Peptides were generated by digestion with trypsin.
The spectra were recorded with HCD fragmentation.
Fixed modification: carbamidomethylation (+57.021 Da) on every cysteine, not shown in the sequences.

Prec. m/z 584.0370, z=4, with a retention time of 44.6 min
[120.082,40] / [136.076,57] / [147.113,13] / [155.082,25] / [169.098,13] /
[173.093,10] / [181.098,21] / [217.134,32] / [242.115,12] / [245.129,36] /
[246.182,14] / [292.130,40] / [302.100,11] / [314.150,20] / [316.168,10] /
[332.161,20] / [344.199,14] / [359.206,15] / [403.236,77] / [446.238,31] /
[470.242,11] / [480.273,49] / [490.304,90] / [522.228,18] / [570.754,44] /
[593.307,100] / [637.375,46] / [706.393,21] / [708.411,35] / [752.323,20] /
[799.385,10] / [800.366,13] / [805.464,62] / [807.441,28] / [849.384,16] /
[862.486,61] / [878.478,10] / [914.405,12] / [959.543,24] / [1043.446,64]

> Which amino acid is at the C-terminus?
K = lysine.

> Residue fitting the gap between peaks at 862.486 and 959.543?
A gap of 97.057 fits proline (P), residue mass 97.053.

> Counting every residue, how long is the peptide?
20 residues.

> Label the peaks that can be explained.
y1 147.113, y2 246.182, y4 490.304, y5 637.375, y6 708.411, y7 805.464, y7²⁺ 403.236, y8 862.486, y9 959.543, y9²⁺ 480.273, b2 292.130, b6 800.366, b7 914.405, b8 1043.446, b8²⁺ 522.228, b9²⁺ 570.754, internal PG 155.082, internal PA 169.098, internal PF-CO 217.134, internal SPG 242.115, internal PF 245.129, internal PFS-H2O 314.150, internal PAF 316.168, internal PFS 332.161, internal PFV 344.199, internal PGPAF 470.242, Imm-F 120.082, Imm-Y 136.076

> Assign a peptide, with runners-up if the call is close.
- YQLEHENEPFSPGPAFPFVK 0.99

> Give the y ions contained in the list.
y1, y2, y4, y5, y6, y7, y8 and y9.

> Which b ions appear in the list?
b2, b6, b7, b8 and b9.